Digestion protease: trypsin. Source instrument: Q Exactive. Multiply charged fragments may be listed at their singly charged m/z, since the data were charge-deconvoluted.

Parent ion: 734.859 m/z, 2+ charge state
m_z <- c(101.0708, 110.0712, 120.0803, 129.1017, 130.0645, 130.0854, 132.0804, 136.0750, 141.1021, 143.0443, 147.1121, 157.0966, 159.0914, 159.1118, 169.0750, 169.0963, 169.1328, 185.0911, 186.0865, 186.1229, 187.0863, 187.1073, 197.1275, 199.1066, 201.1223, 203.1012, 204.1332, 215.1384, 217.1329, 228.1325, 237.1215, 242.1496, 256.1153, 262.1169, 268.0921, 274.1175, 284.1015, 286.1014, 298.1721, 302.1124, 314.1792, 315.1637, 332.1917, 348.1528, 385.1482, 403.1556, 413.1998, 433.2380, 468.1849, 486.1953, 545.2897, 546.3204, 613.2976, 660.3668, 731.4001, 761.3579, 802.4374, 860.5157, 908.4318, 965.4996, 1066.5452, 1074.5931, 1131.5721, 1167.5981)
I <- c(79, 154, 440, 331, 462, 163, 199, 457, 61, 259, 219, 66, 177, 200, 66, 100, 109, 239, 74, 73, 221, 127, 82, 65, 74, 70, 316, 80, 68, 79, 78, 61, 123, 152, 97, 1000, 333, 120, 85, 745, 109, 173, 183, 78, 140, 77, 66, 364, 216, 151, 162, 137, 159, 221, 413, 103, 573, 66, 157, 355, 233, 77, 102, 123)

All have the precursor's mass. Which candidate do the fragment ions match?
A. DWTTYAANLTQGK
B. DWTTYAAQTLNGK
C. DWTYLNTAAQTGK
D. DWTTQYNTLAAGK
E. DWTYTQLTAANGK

A

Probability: 99%
Annotated peaks: 274.1175 a2; 302.1124 b2; 802.4374 y8; 136.0750 imm(Y); 731.4001 y7; 433.2380 y4; 965.4996 y9; 284.1015 b2-H2O; 129.1017 y1-H2O; 204.1332 y2; 185.0911 TT-H2O internal; 1066.5452 y10; 660.3668 y6; 147.1121 y1; 332.1917 y3; 159.0914 imm(W); 315.1637 y3-NH3; 130.0854 y1-NH3; 486.1953 b4-H2O; 385.1482 b3-H2O; 546.3204 y5; 187.1073 y2-NH3; 1167.5981 y11; 314.1792 y3-H2O; 197.1275 LT-H2O internal; 215.1384 LT internal; 101.0708 imm(Q); 228.1325 NL internal; 403.1556 b3; 186.0865 AN internal; 186.1229 y2-H2O; 203.1012 TT internal